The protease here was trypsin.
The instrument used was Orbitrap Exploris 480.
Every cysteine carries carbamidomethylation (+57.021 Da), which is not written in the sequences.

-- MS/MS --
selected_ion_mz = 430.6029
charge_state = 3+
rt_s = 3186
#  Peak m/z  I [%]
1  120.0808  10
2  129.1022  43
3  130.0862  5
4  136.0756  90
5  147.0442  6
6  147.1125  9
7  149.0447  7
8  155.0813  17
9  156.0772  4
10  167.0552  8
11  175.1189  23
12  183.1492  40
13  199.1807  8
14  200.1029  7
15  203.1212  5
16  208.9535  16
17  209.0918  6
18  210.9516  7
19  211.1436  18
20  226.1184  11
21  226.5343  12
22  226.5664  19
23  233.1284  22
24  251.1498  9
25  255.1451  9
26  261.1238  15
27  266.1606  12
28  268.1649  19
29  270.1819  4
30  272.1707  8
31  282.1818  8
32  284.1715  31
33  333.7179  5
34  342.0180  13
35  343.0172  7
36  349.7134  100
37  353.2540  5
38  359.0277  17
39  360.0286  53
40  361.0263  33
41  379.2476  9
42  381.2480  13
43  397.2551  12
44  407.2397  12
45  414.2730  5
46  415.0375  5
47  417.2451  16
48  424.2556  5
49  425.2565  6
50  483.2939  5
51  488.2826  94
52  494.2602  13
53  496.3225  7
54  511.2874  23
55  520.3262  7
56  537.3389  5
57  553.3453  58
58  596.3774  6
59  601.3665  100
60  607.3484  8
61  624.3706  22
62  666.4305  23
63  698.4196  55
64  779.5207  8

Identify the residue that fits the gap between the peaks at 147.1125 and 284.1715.
The observed gap, 137.0590, agrees with the residue mass of histidine (H), 137.0589.

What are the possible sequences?
DKPGILIGVLHK
Chance of being right: 0.99
Other contenders: none

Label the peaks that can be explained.
y1	147.11
y2	284.17
y3	397.26
y4	496.32
y5	553.35
y6	666.43
y6^2+	333.72
b5	511.29
b6	624.37
y1-H2O	129.10
y1-NH3	130.09
y2-H2O	266.16
y3-H2O	379.25
b2-H2O	226.12
b5-NH3	494.26
b6-NH3	607.35
a5	483.29
a6	596.38

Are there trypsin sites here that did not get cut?
Missed cleavages: none.

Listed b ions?
b5 and b6.

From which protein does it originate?
NAD(P)H-dependent oxidoreductase subunit E (CBS1_03045, A0ABX5QRU8), residues 23 to 34.

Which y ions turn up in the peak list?
y1, y2, y3, y4, y5 and y6.